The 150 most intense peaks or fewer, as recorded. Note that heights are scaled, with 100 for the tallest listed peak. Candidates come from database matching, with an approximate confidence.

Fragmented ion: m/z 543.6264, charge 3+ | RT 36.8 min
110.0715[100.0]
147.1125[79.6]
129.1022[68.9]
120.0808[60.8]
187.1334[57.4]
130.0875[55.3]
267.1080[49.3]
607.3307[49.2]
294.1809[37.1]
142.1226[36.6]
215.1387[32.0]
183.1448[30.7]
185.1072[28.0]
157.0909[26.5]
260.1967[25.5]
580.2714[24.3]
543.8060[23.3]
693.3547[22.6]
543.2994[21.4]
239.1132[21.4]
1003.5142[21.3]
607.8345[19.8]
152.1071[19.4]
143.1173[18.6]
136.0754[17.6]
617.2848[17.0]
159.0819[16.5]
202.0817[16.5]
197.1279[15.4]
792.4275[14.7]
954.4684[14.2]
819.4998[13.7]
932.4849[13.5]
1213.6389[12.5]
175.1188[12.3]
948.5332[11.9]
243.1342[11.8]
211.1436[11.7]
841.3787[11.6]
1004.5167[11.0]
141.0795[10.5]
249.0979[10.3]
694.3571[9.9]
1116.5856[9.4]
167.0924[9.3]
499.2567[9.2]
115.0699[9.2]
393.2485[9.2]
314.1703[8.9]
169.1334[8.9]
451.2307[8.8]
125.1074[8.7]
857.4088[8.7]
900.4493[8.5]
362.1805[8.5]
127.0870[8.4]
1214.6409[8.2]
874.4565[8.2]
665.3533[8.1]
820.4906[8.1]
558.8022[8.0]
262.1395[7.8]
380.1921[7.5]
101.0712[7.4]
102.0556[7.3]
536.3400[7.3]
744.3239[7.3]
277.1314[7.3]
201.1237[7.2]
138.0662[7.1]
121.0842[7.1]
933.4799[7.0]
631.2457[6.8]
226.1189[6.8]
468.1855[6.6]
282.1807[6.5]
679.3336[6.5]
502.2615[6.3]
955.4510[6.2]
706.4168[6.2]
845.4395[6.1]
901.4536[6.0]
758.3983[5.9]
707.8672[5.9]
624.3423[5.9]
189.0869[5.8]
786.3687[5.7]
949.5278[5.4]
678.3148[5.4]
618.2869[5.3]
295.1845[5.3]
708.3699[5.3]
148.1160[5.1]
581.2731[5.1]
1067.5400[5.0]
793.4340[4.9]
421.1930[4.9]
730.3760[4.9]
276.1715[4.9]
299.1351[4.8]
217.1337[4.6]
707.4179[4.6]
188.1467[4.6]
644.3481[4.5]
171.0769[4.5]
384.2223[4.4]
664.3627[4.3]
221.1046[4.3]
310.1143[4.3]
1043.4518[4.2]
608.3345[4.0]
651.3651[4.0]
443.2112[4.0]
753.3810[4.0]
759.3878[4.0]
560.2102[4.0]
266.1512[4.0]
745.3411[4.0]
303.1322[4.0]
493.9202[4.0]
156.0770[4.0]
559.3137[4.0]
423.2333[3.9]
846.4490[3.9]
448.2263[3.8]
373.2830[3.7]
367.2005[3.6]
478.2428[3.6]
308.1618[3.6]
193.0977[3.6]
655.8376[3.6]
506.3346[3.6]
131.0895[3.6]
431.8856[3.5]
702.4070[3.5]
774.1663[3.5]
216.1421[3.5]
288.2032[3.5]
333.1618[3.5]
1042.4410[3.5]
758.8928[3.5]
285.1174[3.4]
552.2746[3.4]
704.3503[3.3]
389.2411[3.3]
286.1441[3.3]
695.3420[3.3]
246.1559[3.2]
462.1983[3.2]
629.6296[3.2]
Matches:
- LTSNPLASH[Carbamidomethyl]DYILK: 90%
Calculated monoisotopic mass: 1627.8570 Da | Bonds covered: 13 of 13 | Protein's organism: Homo sapiens | Precursor neutral mass: 1627.857 Da
Fragment assignments:
110.0715 H immonium
129.1022 y1-H2O
130.0875 y1-NH3
131.0895 y1-NH3 M+1
136.0754 Y immonium
147.1125 y1
148.1160 y1 M+1
197.1279 b2-H2O
215.1387 b2
216.1421 b2 M+1
260.1967 y2
282.1807 PLA internal
299.1351 SNP internal
373.2830 y3
423.2333 y6++
502.2615 y8++
536.3400 y4
558.8022 y9++
560.2102 SH[Carbamidomethyl]DY internal
607.3307 y10++
607.8345 y10++ M+1
608.3345 y10++ M+2
651.3651 y5
655.8376 y11-NH3++
664.3627 y11++
678.3148 PLASH[Carbamidomethyl]D internal
707.8672 y12++
708.3699 y12++ M+1
758.3983 y13++
845.4395 y6
846.4490 y6 M+1
932.4849 y7
933.4799 y7 M+1
1003.5142 y8
1004.5167 y8 M+1
1116.5856 y9
1213.6389 y10
1214.6409 y10 M+1

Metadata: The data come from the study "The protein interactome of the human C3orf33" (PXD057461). organism=Homo sapiens. The study maps the protein interaction partners of the poorly characterised human protein C3orf33. U2OS cells stably expressing C3orf33 with an N-terminal or C-terminal 3xFlag tag were used for anti-Flag affinity purification followed by mass spectrometry. Conditions of this sample: strain: U2OS; material: cells; genotype: stable expression of 3xFlag-tagged C3orf33; treatment: anti-Flag affinity purification; medium: DMEM high glucose with 10% FBS; extract: anti-Flag bead eluate (3xFlag peptide competition). The protein sample was treated with trypsin for digestion. The spectra were recorded on Q Exactive.